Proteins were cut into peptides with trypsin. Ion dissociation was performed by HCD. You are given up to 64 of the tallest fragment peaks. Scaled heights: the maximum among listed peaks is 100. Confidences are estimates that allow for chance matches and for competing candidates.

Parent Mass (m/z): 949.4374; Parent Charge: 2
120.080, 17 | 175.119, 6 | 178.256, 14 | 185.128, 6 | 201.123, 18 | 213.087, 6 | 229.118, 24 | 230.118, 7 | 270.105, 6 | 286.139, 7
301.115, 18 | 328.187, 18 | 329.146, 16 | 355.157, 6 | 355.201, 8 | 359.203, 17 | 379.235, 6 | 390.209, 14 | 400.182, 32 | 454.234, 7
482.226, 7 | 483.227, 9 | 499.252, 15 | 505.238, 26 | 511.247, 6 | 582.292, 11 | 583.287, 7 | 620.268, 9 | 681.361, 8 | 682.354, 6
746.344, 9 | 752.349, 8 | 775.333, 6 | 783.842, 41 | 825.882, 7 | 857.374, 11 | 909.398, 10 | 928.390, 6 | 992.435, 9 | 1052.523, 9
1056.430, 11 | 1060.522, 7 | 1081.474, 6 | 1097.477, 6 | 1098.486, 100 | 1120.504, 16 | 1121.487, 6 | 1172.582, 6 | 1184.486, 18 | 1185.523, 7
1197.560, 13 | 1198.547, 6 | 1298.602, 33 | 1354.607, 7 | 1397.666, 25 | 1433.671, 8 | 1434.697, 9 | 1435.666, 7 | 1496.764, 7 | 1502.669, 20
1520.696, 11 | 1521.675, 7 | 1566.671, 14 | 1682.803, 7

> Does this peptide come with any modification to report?
Yes, this peptide carries oxidation on M9.

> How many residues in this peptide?
16 amino acid residues.

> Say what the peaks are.
m/z 175.119: y1
m/z 359.203: y3
m/z 909.398: y7
m/z 1056.430: y8
m/z 1184.486: y9
m/z 1354.607: y11
m/z 1566.671: y13
m/z 783.842: y13^2
m/z 857.374: y14^2
m/z 185.128: b2
m/z 992.435: y8-CH4SO
m/z 1502.669: y13-CH4SO
m/z 775.333: y13-NH3^2
m/z 583.287: b6-H2O
m/z 286.139: internal-DGI
m/z 511.247: internal-PDGIQ
m/z 120.080: Imm-F

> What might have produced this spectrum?
LAFPDGIQM[+15.9949]YEEEPSR
Confidence: firm, 99%